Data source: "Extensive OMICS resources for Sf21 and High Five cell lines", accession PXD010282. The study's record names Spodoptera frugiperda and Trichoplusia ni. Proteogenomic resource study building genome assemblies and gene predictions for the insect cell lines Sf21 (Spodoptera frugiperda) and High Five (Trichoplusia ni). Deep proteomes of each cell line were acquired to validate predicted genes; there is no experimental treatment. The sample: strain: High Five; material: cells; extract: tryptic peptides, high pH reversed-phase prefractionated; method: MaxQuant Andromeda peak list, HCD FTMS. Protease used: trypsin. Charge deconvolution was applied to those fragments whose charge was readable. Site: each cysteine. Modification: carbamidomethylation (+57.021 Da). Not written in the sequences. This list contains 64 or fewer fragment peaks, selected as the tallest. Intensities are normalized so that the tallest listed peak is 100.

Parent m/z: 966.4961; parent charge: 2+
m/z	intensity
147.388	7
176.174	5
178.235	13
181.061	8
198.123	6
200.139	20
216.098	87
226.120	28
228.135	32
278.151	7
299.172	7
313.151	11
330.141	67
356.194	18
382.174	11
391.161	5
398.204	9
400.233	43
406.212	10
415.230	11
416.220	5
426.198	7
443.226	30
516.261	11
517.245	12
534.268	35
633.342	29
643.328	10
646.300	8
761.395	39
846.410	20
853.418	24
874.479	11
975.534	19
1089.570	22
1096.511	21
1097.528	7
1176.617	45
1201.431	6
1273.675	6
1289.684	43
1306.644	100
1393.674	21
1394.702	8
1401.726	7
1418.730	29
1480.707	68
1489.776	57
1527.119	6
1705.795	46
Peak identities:
m/z 278.151: y2
m/z 406.212: y3
m/z 534.268: y4
m/z 633.342: y5
m/z 761.395: y6
m/z 874.479: y7
m/z 975.534: y8
m/z 1089.570: y9
m/z 1176.617: y10
m/z 1289.684: y11
m/z 1418.730: y12
m/z 1489.776: y13
m/z 216.098: b2
m/z 330.141: b3
m/z 443.226: b4
m/z 516.261: y4-H2O
m/z 517.245: y4-NH3
m/z 1401.726: y12-NH3
m/z 426.198: b4-NH3
m/z 415.230: a4
m/z 200.139: internal NI-CO
m/z 228.135: internal NI
m/z 299.172: internal NIA
m/z 356.194: internal QNI
Ranked matches:
  SQNIAELSNTIQVQQMK: near certain, 99%
Chemical formula: C80H138N24O29S; Precursor error: -0.3 ppm; Explained intensity: 57%; Backbone bonds with an ion: 14 of 16; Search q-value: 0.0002; Protein match: Protein lava lamp-like (LOC113508037, A0A7E5X0V2); Position in protein: 1744-1760